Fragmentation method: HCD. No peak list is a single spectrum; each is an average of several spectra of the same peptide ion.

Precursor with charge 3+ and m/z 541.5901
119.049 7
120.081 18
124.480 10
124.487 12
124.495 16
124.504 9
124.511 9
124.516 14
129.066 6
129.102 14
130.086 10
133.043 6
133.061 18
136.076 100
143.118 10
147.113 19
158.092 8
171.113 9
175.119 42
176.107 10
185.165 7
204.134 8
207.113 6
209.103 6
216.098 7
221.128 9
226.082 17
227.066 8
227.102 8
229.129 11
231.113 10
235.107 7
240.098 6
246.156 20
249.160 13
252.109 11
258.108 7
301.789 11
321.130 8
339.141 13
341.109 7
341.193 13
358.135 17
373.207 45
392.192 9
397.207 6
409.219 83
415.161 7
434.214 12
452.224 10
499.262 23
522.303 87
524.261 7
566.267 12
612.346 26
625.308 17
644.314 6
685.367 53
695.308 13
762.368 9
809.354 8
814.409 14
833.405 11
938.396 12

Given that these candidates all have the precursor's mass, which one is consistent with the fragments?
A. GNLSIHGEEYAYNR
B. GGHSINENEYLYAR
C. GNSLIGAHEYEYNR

Answer: B
In terms of matched b and y ions, the counts are 2 for A, 13 for B and 2 for C.

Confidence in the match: 99%
Fragment assignments: 136.076 -> immonium Y | 522.303 -> y4 | 409.219 -> y3 | 685.367 -> y5 | 175.119 -> y1 | 246.156 -> y2 | 358.135 -> internal-NEN | 814.409 -> y6 | 339.141 -> b4 | 695.308 -> b7 | 566.267 -> b6 | 938.396 -> b9 | 434.214 -> b5-H2O | 229.129 -> y2-NH3 | 252.109 -> b3 | 452.224 -> b5 | 392.192 -> y3-NH3 | 321.130 -> b4-H2O | 158.092 -> y1-NH3 | 809.354 -> b8 | 235.107 -> internal-YA | 207.113 -> internal-YA-CO